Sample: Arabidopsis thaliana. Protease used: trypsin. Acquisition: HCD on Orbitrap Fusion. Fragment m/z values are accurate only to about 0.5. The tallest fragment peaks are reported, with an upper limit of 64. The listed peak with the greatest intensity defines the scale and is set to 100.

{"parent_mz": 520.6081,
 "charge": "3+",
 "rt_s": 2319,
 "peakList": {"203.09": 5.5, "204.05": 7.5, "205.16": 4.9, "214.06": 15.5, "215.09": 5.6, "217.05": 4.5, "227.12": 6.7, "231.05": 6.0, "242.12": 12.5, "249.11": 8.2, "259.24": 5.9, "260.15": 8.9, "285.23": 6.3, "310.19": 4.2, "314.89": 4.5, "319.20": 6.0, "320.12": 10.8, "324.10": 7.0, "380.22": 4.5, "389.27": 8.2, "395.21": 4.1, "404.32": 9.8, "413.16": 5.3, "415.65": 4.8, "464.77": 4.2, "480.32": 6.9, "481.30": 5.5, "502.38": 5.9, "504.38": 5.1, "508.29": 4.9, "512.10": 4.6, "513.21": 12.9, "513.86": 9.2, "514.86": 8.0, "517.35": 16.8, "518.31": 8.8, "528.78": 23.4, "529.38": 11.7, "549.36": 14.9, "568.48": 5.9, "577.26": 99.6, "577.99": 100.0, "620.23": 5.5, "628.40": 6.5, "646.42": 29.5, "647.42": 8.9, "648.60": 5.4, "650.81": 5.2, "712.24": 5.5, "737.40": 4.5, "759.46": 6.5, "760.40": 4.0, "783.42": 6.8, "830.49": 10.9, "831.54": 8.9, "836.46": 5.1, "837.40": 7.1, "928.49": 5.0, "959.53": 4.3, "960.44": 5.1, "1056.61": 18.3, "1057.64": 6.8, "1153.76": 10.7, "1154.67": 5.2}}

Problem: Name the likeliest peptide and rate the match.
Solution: SATM[+15.9949]PPEALEITRK
Assignment confidence: confident

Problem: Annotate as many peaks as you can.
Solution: y10++ = 577.26, y5 = 646.42, y9++ = 528.78, y9 = 1056.61, y4 = 517.35, b10-H2O++ = 513.21, b3-H2O = 242.12, y7 = 830.49, y10 = 1153.76, y3 = 404.32, b3 = 260.15, y5 13C = 647.42, y8++ = 480.32, y9 13C = 1057.64, y5-H2O = 628.40, y6 = 759.46, y2-H2O = 285.23, y4++ = 259.24, y11++ = 650.81, y10 13C = 1154.67, b5 = 504.38, y6++ = 380.22, y8 = 959.53, y6 13C = 760.40

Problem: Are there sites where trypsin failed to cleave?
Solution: Total missed: 1 (after R13).

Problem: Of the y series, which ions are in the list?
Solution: y3, y4, y5, y6, y7, y8, y9, y10 and y11.

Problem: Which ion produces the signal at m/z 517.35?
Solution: For m/z 517.35, the assignment is y4: the last 4 residues (ITRK), charge 1+.

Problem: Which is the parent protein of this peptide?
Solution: Eukaryotic initiation factor 4A-1 (EIF4A1, P41376), residues 219 to 232 (not unique: other genes encoding it, 7).